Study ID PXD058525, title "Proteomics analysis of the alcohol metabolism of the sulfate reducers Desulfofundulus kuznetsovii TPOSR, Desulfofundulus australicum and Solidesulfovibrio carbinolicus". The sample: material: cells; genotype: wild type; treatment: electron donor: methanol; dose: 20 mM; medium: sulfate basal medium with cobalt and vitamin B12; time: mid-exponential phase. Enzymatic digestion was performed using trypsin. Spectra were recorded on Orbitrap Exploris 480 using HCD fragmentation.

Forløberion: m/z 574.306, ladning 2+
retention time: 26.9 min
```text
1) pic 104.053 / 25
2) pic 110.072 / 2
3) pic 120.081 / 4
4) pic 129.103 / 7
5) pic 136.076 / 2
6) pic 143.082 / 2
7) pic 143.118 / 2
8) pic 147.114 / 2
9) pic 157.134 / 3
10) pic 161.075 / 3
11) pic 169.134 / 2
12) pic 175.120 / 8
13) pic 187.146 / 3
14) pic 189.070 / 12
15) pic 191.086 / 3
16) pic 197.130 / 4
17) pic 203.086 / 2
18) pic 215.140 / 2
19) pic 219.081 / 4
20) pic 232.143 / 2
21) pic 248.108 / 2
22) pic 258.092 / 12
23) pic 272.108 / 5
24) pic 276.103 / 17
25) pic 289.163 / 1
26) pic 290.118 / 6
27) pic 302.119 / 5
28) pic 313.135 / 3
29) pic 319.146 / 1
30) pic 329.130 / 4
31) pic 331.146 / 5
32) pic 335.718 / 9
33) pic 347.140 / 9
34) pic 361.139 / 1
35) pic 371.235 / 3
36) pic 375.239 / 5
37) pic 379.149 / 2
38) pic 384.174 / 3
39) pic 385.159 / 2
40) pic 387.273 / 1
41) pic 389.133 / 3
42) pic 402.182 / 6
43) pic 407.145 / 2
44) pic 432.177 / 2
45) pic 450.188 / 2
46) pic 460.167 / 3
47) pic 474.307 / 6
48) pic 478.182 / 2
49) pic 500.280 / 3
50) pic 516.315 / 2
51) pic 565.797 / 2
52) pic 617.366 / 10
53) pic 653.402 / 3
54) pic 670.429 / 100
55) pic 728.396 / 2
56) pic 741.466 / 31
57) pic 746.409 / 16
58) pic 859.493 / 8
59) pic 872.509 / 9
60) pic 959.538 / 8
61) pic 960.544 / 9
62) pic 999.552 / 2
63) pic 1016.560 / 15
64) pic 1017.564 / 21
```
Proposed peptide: MGSMAPVVSLR
Probability: 99%
Lower-ranked matches: none
Molecular formula: C48H86N14O14S2 | Calculated monoisotopic mass: 1146.5889 Da | Intensity explained: 71% | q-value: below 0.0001 | Protein: Chemotaxis protein CheA (C3Y92_08815, A0A4P6HMV1) | Observed mass: 1146.597 Da
Marked peaks: 175.120 = y1 +R | 375.239 = y3 +SL | 474.307 = y4 +V | 670.429 = y6 +PV | 335.718 = y6²⁺ | 741.466 = y7 +A | 371.235 = y7²⁺ | 872.509 = y8 +M | 959.538 = y9 +S | 1016.560 = y10 +G | 189.070 = b2 +MG | 276.103 = b3 +S | 407.145 = b4 +M | 478.182 = b5 +A | 653.402 = y6-NH3 | 258.092 = b3-H2O | 389.133 = b4-H2O | 460.167 = b5-H2O | 161.075 = a2 | 248.108 = a3 | 379.149 = a4 | 450.188 = a5 | 565.797 = prec-NH3²⁺ | 169.134 = internal PV-CO | 191.086 = internal SM-CO | 197.130 = internal PV | 203.086 = internal MA | 219.081 = internal SM | 272.108 = internal SMA-H2O | 290.118 = internal SMA | 347.140 = internal GSMA | 104.053 = M immonium | 960.544 = y9 13C